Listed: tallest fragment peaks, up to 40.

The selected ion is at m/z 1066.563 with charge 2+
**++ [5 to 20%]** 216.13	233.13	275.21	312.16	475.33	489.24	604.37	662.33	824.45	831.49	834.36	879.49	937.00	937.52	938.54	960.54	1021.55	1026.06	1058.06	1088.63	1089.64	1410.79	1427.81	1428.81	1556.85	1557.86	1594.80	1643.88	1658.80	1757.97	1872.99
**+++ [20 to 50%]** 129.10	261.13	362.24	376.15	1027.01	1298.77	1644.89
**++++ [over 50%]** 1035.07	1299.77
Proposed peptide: M(+15.99)LDLSEEPIKENIEISKK (0.99)
Intensity explained: 42% | Backbone bonds with an ion: 13 of 17 | Precursor neutral mass: 2131.111 Da | Order not fixed by the main ion series: M1-L2, P8-I9, N12-I13
Matched peaks: 129.10 y1-H2O | 233.13 a2 | 261.13 b2 | 275.21 y2 | 312.16 b3-CH4SO | 362.24 y3 | 376.15 b3 | 475.33 y4 | 489.24 b4 | 604.37 y5 | 831.49 y7 | 834.36 b7 | 960.54 y8 | 1058.06 parent-NH3^2+ | 1088.63 y9 | 1089.64 y9 iso1 | 1298.77 y11 | 1410.79 y12-NH3 | 1427.81 y12 | 1556.85 y13 | 1643.88 y14

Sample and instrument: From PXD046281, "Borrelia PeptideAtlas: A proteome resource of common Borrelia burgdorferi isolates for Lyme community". Sample organism: Borreliella burgdorferi. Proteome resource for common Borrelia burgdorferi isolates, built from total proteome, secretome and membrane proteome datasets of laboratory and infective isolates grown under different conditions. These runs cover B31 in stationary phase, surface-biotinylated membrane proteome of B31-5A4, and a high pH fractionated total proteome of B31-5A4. Conditions of this sample: run type: fraction series; strain: B31-5A4; extract: total proteome, high pH reversed-phase fractionation; fraction: fraction 13.